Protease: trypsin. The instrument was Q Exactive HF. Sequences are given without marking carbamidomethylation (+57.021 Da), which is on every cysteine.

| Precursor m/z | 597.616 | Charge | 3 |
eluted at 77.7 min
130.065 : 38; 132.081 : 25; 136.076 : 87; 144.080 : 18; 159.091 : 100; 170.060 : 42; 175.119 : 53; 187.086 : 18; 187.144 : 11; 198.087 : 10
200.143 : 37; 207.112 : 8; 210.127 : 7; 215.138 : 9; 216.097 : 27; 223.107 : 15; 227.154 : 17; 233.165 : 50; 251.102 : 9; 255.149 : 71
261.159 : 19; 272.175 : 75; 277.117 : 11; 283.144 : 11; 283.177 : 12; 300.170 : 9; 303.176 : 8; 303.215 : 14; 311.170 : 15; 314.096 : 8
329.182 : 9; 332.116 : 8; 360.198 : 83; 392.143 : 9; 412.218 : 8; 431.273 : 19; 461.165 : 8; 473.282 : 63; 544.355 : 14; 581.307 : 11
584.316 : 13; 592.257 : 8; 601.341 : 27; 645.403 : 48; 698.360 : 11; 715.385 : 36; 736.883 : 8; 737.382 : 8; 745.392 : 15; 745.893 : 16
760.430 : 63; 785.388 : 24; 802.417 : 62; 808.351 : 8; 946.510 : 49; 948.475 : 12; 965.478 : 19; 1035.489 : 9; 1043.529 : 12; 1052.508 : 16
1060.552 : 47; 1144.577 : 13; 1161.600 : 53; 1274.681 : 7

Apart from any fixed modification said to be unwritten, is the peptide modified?
None.

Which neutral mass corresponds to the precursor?
From (m/z − 1.00728) × 3 we get 1789.826 Da.

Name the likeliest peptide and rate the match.
LFEDSFSYSNQLGQR (high, 99%)

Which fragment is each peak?
175.12: y(1), 303.18: y(2), 360.20: y(3), 473.28: y(4), 601.34: y(5), 715.39: y(6), 802.42: y(7), 965.48: y(8), 1052.51: y(9), 261.16: b(2), 592.26: b(5), 584.32: y(5)-17, 698.36: y(6)-17, 785.39: y(7)-17, 1035.49: y(9)-17, 808.35: b(7)-18, 233.17: a(2), 392.14: internal FED, 136.08: Imm-Y
Likely interfering peptide: WLGGTLTNWDTIQKR, charge 3, m/z 596.98; its peaks: 300.17: b(2), 303.22: y(2), 431.27: y(3), 544.36: y(4), 645.40: y(5), 760.43: y(6), 946.51: y(7), 1060.55: y(8), 1161.60: y(9), 1274.68: y(10)